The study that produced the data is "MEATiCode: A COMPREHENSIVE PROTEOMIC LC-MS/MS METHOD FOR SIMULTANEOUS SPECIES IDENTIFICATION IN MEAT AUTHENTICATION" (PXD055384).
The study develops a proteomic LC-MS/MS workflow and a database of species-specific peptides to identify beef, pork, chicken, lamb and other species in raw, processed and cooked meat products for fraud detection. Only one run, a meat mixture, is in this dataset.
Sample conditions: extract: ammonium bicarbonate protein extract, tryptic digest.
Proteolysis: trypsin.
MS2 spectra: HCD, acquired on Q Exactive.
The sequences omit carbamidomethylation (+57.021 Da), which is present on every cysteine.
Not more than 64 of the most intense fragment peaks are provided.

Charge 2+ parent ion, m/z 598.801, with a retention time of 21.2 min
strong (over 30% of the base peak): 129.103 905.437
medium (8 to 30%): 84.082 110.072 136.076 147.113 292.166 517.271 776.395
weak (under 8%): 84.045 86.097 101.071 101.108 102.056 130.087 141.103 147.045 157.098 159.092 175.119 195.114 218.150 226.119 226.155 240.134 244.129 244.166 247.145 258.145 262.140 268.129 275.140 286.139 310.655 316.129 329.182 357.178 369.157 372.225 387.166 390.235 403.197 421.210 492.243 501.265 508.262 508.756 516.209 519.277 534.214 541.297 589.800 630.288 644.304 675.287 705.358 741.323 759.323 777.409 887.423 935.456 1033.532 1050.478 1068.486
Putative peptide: YKEAWEKDK
Confidence: 0.99
Modified residues: none | Intensity explained: 82% | Precursor neutral mass: 1195.587 Da | Stretches of unproven order: none
Fragment annotation: 84.05 Imm-E-H2O; 84.08 Imm-K-NH3; 101.11 Imm-K; 102.06 Imm-E; 129.10 y1-H2O; 130.09 y1-NH3; 136.08 Imm-Y; 147.11 y1; 159.09 Imm-W; 240.13 KE-H2O internal; 244.13 y2-H2O; 258.15 KE internal; 262.14 y2; 275.14 b2-NH3; 292.17 b2; 316.13 WE internal; 329.18 KEA internal; 369.16 EAW-H2O internal; 372.23 y3-H2O; 387.17 EAW internal; 390.24 y3; 403.20 b3-H2O; 421.21 b3; 492.24 b4; 501.27 y4-H2O; 508.26 y8-H2O^2+; 508.76 y8-NH3^2+; 516.21 EAWE internal; 517.27 y8^2+; 519.28 y4; 589.80 precursor-H2O^2+; 705.36 y5; 776.40 y6; 887.42 y7-H2O; 905.44 y7; 935.46 b7; 1033.53 y8